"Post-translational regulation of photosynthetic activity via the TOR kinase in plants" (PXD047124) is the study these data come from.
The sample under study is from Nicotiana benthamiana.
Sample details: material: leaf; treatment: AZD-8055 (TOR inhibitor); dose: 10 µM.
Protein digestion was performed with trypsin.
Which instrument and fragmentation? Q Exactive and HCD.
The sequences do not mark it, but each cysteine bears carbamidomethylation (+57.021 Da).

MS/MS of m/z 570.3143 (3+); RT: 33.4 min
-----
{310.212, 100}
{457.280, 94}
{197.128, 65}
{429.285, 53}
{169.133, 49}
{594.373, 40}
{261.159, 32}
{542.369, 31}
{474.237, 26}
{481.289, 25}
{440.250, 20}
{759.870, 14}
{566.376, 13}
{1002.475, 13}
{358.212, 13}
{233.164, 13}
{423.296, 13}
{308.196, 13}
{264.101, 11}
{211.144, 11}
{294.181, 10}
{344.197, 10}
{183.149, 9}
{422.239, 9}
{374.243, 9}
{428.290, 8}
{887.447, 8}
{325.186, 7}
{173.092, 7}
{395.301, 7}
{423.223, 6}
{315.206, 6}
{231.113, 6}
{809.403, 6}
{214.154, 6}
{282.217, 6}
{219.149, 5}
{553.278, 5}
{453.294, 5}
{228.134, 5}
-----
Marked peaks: 594.37 b5, 481.29 b4, 566.38 a5, 1002.48 y8, 294.18 y2, 887.45 y7, 453.29 a4
Ranked matches:
1. NRPIIIDSTEYIFK | 0.90
Mods: none; Chemical formula: C79H125N19O23; Calculated monoisotopic mass: 1707.9196 Da; Mass error: +0.9 ppm; Matched intensity: 15%; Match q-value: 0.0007; Measured neutral mass: 1707.921 Da